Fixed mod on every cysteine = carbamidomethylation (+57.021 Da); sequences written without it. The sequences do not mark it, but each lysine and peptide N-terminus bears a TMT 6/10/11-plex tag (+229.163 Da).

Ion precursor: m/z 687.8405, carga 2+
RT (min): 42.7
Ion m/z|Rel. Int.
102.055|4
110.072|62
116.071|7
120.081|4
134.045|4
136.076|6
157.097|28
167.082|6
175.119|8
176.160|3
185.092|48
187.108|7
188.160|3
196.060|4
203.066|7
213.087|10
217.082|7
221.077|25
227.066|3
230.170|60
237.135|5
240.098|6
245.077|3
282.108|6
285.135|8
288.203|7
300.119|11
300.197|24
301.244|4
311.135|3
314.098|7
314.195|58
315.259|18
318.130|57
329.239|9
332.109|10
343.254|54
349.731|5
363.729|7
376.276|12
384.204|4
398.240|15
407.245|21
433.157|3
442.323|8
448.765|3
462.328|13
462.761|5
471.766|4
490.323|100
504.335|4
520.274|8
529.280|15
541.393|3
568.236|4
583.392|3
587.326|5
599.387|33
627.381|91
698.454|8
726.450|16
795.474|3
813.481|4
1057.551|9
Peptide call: LFHVSEDPSD (99%)
Elemental formula: C58[13C]4H92N13[15N]O21 | Mass error: -0.1 ppm | Intensity explained: 80% | Bond coverage: 9 of 9 | Measured neutral mass: 1373.666 Da
Identified fragments: 490.323 = b2, 627.381 = b3, 110.072 = immonium H, 230.170 = cleaved tag, 318.130 = y3, 343.254 = b1, 185.092 = int(PS), 599.387 = a3, 157.097 = int(PS-CO), 221.077 = y2, 407.245 = b5++, 315.259 = a1, 726.450 = b4, 398.240 = b5-H2O++, 529.280 = b7++, 462.328 = a2, 300.119 = y3-H2O, 332.109 = int(SED), 213.087 = int(DP), 1057.551 = b7, 698.454 = a4, 285.135 = int(FH), 520.274 = b7-H2O++, 203.066 = y2-H2O, 217.082 = int(SE), 314.098 = int(SED-H2O), 187.108 = int(VS), 167.082 = int(PS-H2O), 462.761 = b6-H2O++, 237.135 = int(HV), 102.055 = immonium E, 471.766 = b6++, 120.081 = immonium F, 134.045 = y1, 384.204 = int(FHV), 813.481 = b5, 433.157 = y4, 227.066 = int(ED-H2O), 245.077 = int(ED), 795.474 = b5-H2O

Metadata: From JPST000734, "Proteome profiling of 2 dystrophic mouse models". Biological source: Mus musculus. The enzyme used for digestion was trypsin. Run on Q Exactive, fragmented with HCD.